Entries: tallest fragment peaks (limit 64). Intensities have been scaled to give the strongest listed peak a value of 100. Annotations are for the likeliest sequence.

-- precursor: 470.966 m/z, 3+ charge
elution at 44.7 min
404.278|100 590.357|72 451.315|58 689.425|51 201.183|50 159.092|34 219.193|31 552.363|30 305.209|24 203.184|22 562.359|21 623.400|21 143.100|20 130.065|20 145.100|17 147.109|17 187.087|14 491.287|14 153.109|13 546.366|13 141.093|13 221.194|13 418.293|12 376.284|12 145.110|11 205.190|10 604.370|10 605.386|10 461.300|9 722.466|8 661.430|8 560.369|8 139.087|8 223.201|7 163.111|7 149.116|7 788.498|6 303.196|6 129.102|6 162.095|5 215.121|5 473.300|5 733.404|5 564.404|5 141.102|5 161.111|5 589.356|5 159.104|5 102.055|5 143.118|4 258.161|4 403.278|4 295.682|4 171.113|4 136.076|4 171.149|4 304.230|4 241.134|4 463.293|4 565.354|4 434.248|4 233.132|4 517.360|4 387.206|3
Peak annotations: y1 +K[iTRAQ8plex] (451.32); y2 +T (552.36); y3 +A (623.40); y4 +V (722.47); b1 +[iTRAQ8plex]-V (404.28); b2 +W (590.36); b3 +V (689.43); b4 +V (788.50); y3-H2O (605.39); y3-H2O^2 (303.20); a1 (376.28); a2 (562.36); a3 (661.43); int. VA-CO (143.12); int. VA (171.11); immonium W (159.09); intact tag (305.21)
ID: [iTRAQ8plex]-VWVVATK[iTRAQ8plex] (99%)
Mods: an iTRAQ 8-plex tag on the N-terminus and an iTRAQ 8-plex tag on K7
Explained intensity: 51%
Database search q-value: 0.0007
Source protein: Platelet-activating factor acetylhydrolase IB subunit beta (PAFAH1B1, P43034)
Location: 260-266
Organism: Homo sapiens
Measured neutral mass: 1409.876 Da

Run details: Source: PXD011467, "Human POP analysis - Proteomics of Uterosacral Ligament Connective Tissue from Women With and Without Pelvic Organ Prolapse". The sample under study is from Homo sapiens. Recorded for this sample: material: uterosacral ligament connective tissue. Proteolysis: trypsin. Tandem mass spectra were obtained on Q Exactive.